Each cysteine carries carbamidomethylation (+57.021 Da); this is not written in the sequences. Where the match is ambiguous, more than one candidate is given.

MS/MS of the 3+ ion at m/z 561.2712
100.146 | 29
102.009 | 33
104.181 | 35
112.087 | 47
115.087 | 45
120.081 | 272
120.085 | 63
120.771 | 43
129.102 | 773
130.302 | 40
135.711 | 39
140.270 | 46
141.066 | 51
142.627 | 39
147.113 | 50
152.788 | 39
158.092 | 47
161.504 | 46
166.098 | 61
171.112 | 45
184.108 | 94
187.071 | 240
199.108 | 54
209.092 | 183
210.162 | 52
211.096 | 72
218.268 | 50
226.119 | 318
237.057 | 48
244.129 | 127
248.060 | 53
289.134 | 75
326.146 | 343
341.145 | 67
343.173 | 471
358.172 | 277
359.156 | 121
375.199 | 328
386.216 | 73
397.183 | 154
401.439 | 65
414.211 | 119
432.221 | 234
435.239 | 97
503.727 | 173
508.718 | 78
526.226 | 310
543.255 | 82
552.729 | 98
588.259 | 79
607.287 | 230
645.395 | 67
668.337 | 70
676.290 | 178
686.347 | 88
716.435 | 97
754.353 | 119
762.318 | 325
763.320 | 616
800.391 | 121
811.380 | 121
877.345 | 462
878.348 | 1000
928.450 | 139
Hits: none found
Measured neutral mass: 1680.792 Da

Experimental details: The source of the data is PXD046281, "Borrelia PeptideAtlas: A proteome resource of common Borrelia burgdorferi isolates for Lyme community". The analysed material came from Borreliella burgdorferi. Experimental condition: run type: fraction series; strain: B31-5A4; extract: total proteome, high pH reversed-phase fractionation; fraction: fraction 2.